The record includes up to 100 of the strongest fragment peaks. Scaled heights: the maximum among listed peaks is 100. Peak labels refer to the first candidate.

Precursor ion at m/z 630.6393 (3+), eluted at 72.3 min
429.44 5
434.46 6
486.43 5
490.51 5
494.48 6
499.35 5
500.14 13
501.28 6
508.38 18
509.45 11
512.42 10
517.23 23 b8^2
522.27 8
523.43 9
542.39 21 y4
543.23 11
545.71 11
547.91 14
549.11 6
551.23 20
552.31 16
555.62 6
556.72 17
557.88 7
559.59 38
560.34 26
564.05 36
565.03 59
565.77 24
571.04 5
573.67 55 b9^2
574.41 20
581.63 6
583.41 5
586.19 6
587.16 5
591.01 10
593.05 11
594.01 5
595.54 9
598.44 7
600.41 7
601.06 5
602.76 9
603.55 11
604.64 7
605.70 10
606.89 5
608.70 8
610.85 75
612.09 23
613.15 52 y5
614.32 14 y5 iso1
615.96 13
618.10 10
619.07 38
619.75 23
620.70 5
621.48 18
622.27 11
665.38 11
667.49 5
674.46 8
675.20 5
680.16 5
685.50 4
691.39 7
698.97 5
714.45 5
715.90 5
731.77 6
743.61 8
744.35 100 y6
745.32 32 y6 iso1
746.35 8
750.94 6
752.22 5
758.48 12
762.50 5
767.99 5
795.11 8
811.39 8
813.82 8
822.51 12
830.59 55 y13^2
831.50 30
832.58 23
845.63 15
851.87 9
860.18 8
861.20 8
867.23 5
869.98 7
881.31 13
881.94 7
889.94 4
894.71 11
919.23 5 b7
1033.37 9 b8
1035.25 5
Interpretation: TEC[Carbamidomethyl]NHYNNIMALYLK[Label:13C(6)], probability 0.99
Mods: carbamidomethylation on C3 and a heavy SILAC label on K15
Formula: C76[13C]6H126N22O25S2
Calculated monoisotopic mass: 1888.8907 Da
Share of listed intensity explained: 26%
Cleavages seen: 6 of 14
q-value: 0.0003
Precursor neutral mass: 1888.896 Da
Order not fixed by the main ion series: T1-E2, C3-N7, L12-K15

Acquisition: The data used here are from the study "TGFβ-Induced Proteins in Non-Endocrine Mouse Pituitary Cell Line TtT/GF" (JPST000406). Taxonomy: Mus musculus. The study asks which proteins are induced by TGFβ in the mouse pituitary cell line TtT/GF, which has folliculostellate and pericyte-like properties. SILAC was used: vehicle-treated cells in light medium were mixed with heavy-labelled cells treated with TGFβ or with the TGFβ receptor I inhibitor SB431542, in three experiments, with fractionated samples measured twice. Sample conditions: strain: TtT/GF; material: cultured cells; silac mix: vehicle (light) and SB431542 TGFβ receptor I inhibitor (heavy); fraction: fraction 14. Proteins were cut into peptides with trypsin. Acquired on LTQ Orbitrap. MS2 resolution: low (0.5 m/z tolerance).